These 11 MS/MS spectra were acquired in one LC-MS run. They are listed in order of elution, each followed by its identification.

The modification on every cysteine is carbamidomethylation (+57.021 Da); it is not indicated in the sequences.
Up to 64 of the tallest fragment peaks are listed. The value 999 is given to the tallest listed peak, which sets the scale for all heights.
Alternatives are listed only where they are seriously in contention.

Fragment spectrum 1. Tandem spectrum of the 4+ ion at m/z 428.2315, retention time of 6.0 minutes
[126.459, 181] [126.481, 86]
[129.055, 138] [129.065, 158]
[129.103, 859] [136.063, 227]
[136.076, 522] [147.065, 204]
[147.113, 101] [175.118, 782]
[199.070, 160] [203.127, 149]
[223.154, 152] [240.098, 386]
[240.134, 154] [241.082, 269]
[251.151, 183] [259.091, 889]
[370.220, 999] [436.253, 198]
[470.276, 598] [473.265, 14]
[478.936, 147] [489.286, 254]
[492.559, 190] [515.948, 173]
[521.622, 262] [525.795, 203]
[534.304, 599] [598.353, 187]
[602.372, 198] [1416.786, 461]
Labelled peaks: 175.118 y1, 489.286 y4, 602.372 y5, 370.220 y6++, 470.276 y8++, 534.304 y9++, 598.353 y10++, 259.091 b2, 525.795 y9-NH3++, 241.082 b2-H2O, 223.154 internal-HI-CO, 251.151 internal-HI
Best match: [+42.0106]-SEQQKQTVHIGTRR
Conf.: very high
Competing matches: none

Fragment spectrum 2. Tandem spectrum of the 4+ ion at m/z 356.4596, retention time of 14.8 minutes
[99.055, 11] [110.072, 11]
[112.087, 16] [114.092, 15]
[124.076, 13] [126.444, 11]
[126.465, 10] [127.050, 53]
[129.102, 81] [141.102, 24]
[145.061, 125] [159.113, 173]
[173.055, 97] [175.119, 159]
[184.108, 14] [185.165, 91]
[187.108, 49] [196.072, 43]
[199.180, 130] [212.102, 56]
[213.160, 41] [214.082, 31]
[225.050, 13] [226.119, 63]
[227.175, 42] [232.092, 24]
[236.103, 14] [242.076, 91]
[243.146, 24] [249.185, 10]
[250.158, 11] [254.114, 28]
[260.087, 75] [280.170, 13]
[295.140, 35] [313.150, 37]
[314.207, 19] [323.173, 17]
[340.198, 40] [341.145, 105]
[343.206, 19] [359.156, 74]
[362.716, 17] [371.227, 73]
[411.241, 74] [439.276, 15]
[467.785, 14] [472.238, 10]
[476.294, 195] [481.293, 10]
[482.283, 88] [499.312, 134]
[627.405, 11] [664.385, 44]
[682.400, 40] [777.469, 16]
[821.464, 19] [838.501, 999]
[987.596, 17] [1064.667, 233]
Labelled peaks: 175.119 y1, 499.312 y4, 250.158 y4++, 627.405 y5, 314.207 y5++, 371.227 y6++, 838.501 y7, 280.170 y7+++, 476.294 y8++, 1064.667 y9, 173.055 b2, 260.087 b3, 359.156 b4, 472.238 b5, 482.283 y4-NH3, 362.716 y6-NH3++, 821.464 y7-NH3, 411.241 y7-NH3++, 467.785 y8-NH3++, 242.076 b3-H2O, 341.145 b4-H2O, 145.061 a2, 232.092 a3, 159.113 internal-SV-CO, 184.108 internal-PN-CO, 185.165 internal-VI-CO, 187.108 internal-SV, 199.180 internal-IL-CO, 212.102 internal-PN, 213.160 internal-VI, 227.175 internal-IL, 243.146 internal-NK, 340.198 internal-PNK, 664.385 internal-PNKPAR, 112.087 R-NH3 immonium
Best match: DGSVILPNKPARR
Conf.: very high
Competing matches: none

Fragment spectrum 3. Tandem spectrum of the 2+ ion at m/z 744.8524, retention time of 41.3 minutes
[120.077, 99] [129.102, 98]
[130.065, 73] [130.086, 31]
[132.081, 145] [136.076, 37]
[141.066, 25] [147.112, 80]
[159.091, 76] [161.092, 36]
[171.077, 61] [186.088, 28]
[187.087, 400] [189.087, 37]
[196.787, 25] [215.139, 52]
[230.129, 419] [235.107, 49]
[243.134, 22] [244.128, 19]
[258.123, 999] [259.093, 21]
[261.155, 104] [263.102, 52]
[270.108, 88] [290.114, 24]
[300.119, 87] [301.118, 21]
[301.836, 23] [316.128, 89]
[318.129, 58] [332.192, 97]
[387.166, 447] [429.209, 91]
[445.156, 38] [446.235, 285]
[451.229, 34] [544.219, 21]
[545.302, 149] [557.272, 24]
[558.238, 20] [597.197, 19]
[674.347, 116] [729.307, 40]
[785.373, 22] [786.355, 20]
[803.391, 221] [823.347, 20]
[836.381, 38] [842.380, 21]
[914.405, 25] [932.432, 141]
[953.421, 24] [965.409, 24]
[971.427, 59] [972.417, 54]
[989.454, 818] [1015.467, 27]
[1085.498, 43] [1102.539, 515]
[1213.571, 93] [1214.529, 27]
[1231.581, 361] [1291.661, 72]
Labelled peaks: 147.112 y1, 261.155 y2, 332.192 y3, 446.235 y4, 545.302 y5, 674.347 y6, 803.391 y7, 932.432 y8, 989.454 y9, 1102.539 y10, 1231.581 y11, 258.123 b2, 387.166 b3, 557.272 b5, 129.102 y1-H2O, 130.086 y1-NH3, 244.128 y2-NH3, 429.209 y4-NH3, 785.373 y7-H2O, 786.355 y7-NH3, 972.417 y9-NH3, 1213.571 y11-H2O, 230.129 a2, 186.088 internal-NA, 215.139 internal-EL-CO, 243.134 internal-EL, 259.093 internal-EE, 316.128 internal-WE, 445.156 internal-GEEE, 159.091 W immonium
Best match: AWELGEEEVNANK
Conf.: very high
Competing matches: none

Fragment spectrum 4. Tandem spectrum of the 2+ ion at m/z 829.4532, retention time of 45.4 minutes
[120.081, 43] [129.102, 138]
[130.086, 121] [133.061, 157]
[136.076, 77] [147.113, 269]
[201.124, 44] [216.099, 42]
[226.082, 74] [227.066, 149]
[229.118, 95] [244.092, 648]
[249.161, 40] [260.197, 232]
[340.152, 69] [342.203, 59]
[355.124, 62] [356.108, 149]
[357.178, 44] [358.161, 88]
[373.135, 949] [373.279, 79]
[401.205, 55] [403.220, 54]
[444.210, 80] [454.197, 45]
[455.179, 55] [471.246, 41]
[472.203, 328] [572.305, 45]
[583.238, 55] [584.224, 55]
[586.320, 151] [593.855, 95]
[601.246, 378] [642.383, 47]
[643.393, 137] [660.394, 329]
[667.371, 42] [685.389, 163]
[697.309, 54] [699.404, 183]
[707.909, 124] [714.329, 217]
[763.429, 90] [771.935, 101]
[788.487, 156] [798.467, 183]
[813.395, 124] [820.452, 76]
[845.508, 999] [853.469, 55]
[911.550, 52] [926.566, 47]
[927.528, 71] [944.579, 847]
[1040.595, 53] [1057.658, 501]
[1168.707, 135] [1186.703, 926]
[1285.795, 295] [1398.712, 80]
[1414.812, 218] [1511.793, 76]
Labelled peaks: 147.113 y1, 260.197 y2, 373.279 y3, 660.394 y6, 788.487 y7, 845.508 y8, 944.579 y9, 1057.658 y10, 1186.703 y11, 593.855 y11++, 643.393 y12++, 1414.812 y13, 707.909 y13++, 771.935 y14++, 244.092 b2, 373.135 b3, 472.203 b4, 601.246 b5, 714.329 b6, 813.395 b7, 1398.712 b13, 1511.793 b14, 129.102 y1-H2O, 130.086 y1-NH3, 642.383 y6-H2O, 926.566 y9-H2O, 763.429 y14-NH3++, 226.082 b2-H2O, 227.066 b2-NH3, 355.124 b3-H2O, 356.108 b3-NH3, 454.197 b4-H2O, 455.179 b4-NH3, 583.238 b5-H2O, 584.224 b5-NH3, 697.309 b6-NH3, 216.099 a2, 444.210 a4, 820.452 parent-H2O++, 201.124 internal-EV-CO, 229.118 internal-EV, 340.152 internal-EVE-H2O, 342.203 internal-VEI, 357.178 internal-QEV, 358.161 internal-EVE, 401.205 internal-GTEI, 471.246 internal-EVEI
Best match: DQEVEIVGKGTEIIK
Conf.: very high
Competing matches: none

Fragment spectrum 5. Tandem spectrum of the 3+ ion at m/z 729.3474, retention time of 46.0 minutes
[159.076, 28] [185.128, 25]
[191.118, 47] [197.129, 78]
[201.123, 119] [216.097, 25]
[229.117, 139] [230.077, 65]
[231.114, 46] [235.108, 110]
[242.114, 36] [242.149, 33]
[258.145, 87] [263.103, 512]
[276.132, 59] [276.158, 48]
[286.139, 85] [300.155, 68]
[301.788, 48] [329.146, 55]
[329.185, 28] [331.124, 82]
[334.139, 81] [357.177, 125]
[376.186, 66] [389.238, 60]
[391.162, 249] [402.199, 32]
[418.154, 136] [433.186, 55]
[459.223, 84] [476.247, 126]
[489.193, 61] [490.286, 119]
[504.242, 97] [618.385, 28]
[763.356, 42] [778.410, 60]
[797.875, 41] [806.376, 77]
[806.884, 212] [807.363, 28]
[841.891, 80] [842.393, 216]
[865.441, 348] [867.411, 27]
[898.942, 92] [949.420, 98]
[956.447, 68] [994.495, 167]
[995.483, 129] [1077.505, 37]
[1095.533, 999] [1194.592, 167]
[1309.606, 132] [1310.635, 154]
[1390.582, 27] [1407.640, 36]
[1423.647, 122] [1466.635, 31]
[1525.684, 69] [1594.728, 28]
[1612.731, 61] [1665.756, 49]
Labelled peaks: 276.158 y2, 389.238 y3, 490.286 y4, 618.385 y5, 778.410 y6, 865.441 y7, 994.495 y8, 1095.533 y9, 1194.592 y10, 1309.606 y11, 1423.647 y12, 806.376 y14++, 841.891 y15++, 276.132 b3, 391.162 b4, 504.242 b5, 763.356 b8, 258.145 y2-H2O, 1077.505 y9-H2O, 1594.728 y14-NH3, 797.875 y14-NH3++, 1665.756 y15-NH3, 476.247 a5, 159.076 internal-AS, 185.128 internal-LA, 201.123 internal-VT, 216.097 internal-TN, 229.117 internal-DL, 230.077 internal-ND, 235.108 internal-FD-CO, 263.103 internal-FD, 300.155 internal-DLA, 329.146 internal-NDV, 331.124 internal-TND, 334.139 internal-AFD, 376.186 internal-FDL, 418.154 internal-STND
Best match: GAFDLASTNDVTESCKTLEK
Conf.: very high
Competing matches: none

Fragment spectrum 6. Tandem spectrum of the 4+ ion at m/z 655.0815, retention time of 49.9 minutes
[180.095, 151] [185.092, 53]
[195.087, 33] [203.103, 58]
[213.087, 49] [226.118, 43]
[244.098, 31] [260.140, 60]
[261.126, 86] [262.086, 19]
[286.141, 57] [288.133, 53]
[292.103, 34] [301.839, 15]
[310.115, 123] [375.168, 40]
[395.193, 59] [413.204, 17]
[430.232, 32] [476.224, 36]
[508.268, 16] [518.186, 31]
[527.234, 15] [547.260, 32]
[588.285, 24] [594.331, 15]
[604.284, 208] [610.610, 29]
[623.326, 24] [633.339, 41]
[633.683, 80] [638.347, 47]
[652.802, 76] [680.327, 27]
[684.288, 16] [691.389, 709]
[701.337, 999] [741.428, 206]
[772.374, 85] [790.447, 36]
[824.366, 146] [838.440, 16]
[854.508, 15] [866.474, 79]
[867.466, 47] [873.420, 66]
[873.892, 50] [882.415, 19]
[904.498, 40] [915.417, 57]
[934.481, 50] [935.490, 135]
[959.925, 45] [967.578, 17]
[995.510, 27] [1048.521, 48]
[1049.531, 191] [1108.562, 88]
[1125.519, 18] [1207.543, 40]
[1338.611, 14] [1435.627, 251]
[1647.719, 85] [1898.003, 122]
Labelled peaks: 594.331 y4, 691.389 y5, 790.447 y6, 904.498 y7, 1898.003 y16, 633.339 y16+++, 203.103 b2, 508.268 y8-NH3++, 185.092 b2-H2O, 286.141 b3-H2O, 518.186 internal-TWDD
Best match: TTTWDDPRLPSSLDQNVPQYKR
Conf.: high
Competing matches: none
Further peaks fit a co-eluting peptide: HGDPNKFELHEMPDVTAPGAWDR [z=4] - 195.087 b2, 310.115 b3, 476.224 y3, 547.260 y4, 604.284 y5, 873.420 y8, 1435.627 b12, 1647.719 b14

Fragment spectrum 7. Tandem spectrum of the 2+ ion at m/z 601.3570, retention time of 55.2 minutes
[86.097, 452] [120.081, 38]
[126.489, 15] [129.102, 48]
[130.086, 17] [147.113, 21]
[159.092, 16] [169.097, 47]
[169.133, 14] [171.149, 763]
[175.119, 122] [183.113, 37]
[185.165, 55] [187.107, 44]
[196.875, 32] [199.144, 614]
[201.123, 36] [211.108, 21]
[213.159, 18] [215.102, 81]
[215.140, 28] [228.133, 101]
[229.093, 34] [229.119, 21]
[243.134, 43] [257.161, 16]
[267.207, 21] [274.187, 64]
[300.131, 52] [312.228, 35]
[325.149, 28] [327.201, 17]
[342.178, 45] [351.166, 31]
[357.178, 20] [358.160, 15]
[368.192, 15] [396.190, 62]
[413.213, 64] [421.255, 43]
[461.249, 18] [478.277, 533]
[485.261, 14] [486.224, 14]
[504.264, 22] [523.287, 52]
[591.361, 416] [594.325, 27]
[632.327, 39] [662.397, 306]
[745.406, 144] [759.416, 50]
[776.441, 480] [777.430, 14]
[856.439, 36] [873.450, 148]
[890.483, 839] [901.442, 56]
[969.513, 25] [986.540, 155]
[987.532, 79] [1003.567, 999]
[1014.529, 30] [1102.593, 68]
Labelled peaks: 175.119 y1, 274.187 y2, 421.255 y3, 478.277 y4, 591.361 y5, 662.397 y6, 776.441 y7, 890.483 y8, 1003.567 y9, 199.144 b2, 312.228 b3, 257.161 y2-NH3, 461.249 y4-NH3, 759.416 y7-NH3, 873.450 y8-NH3, 986.540 y9-NH3, 523.287 b5-NH3, 594.325 b6-NH3, 171.149 a2, 185.165 internal-VL-CO, 213.159 internal-VL, 228.133 internal-LN, 229.093 internal-NN, 300.131 internal-NNA, 327.201 internal-VLN, 342.178 internal-LNN, 413.213 internal-LNNA, 86.097 L/I immonium, 120.081 F immonium
Best match: VVLNNAIGFVR
Conf.: very high
Competing matches: none
Further peaks fit a co-eluting peptide: VDLELQDLEK [z=2] - 147.113 y1, 215.102 b2, 504.264 y4, 632.327 y5, 745.406 y6, 987.532 y8

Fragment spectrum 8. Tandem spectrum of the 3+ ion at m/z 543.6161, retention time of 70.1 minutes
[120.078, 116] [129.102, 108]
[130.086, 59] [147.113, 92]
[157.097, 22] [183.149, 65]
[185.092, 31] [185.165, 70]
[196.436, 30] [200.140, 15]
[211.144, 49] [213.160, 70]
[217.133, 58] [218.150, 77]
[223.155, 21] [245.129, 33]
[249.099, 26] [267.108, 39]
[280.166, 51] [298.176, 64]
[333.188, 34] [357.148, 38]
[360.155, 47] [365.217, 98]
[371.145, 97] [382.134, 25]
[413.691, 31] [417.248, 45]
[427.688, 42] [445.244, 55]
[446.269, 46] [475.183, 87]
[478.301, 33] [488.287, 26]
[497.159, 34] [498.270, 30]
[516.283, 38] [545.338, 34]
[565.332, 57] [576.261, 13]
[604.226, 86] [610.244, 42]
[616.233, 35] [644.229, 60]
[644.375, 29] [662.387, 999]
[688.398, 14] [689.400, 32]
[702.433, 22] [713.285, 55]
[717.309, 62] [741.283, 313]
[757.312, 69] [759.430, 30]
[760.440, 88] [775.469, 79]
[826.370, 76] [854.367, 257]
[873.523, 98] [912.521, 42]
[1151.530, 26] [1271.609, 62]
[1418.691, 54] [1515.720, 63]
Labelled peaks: 147.113 y1, 218.150 y2, 365.217 y3, 478.301 y4, 565.332 y5, 662.387 y6, 775.469 y7, 912.521 y8, 1271.609 y11, 1418.691 y12, 211.144 b2, 717.309 b6, 854.367 b7, 427.688 b7++, 1151.530 b10, 576.261 b10++, 129.102 y1-H2O, 130.086 y1-NH3, 200.140 y2-H2O, 644.375 y6-H2O, 183.149 a2, 826.370 a7, 157.097 internal-PS-CO, 185.092 internal-PS, 217.133 internal-PF-CO, 245.129 internal-PF, 249.099 internal-EH-H2O, 267.108 internal-EH, 280.166 internal-IPS-H2O, 298.176 internal-IPS, 360.155 internal-PFD, 382.134 internal-DEH, 445.244 internal-PSLF, 475.183 internal-PFDD, 497.159 internal-DDEH, 516.283 internal-PSLFA, 604.226 internal-PFDDE, 741.283 internal-PFDDEH, 120.078 F immonium
Best match: LPFDDEHIPSLFAK
Conf.: very high
Competing matches: none

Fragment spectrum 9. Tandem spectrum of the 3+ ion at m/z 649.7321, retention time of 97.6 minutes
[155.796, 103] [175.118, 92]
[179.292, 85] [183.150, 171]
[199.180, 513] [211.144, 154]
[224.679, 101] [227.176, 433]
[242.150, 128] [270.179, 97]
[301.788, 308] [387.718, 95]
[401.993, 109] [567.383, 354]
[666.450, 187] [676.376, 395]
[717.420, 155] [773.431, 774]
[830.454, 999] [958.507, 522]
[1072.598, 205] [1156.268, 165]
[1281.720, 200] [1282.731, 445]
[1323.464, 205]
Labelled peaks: 175.118 y1, 676.376 y5, 773.431 y6, 830.454 y7, 958.507 y8, 1281.720 y11, 227.176 b2, 567.383 b6, 666.450 b7, 199.180 a2, 183.150 internal-PI-CO, 211.144 internal-PI, 242.150 internal-LQ, 270.179 internal-VAV
Best match: LIVAVAVPILQGPPYQLR
Conf.: high
Competing matches: none

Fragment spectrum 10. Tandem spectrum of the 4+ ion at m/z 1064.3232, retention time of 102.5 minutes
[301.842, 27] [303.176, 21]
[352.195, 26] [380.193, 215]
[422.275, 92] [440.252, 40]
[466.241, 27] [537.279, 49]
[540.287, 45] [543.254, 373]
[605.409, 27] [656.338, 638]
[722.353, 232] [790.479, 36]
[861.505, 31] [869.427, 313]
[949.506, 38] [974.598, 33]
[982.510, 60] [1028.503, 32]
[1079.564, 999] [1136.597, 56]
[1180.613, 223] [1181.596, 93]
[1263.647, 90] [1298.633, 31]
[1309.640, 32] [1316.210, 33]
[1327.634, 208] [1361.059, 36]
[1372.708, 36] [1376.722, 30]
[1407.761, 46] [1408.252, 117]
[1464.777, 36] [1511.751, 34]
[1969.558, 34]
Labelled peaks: 303.176 y2, 466.241 y3, 537.279 y4, 722.353 y6, 869.427 y7, 982.510 y8, 1079.564 y9, 540.287 y9++, 1180.613 y10, 1327.634 y11, 1511.751 y13, 380.193 b3, 543.254 b4, 656.338 b5, 949.506 b8, 1407.761 b26++, 1263.647 y11-CH4SO, 1309.640 y11-H2O, 1376.722 y12-CH4SO, 352.195 a3, 422.275 internal-PPVK, 440.252 internal-PSAIA, 1408.252 b26++ iso1
Best match: [+42.0106]-SLHYLPPVKPSAIALGTIFNHTTELAIM[+15.9949]TPLFGQAYQR
Conf.: high
Competing matches: none

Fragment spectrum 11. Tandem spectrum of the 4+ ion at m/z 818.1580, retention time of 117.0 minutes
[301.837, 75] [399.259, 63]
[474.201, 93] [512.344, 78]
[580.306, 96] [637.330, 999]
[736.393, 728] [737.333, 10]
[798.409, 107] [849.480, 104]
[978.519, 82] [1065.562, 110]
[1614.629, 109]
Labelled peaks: 580.306 y4, 637.330 y5, 736.393 y6, 849.480 y7, 978.519 y8, 1065.562 y9, 399.259 b4, 512.344 b5
Best match: IALTIVDTPGFGDQIDNEASFSEIVGYLER
Conf.: high
Competing matches: none

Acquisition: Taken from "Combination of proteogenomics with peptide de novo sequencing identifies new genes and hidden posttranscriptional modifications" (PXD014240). organism=Sordaria macrospora. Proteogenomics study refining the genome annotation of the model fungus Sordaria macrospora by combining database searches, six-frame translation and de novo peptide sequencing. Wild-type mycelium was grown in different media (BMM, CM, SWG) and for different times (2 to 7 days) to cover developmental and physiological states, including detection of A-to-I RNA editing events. Conditions of this sample: strain: R19027 (wild type); genotype: wild type; genome: PRJNA391581; material: mycelium; time: 7 days; medium: BMM liquid medium; method: trypsin digestion, pH 8. Digested with trypsin.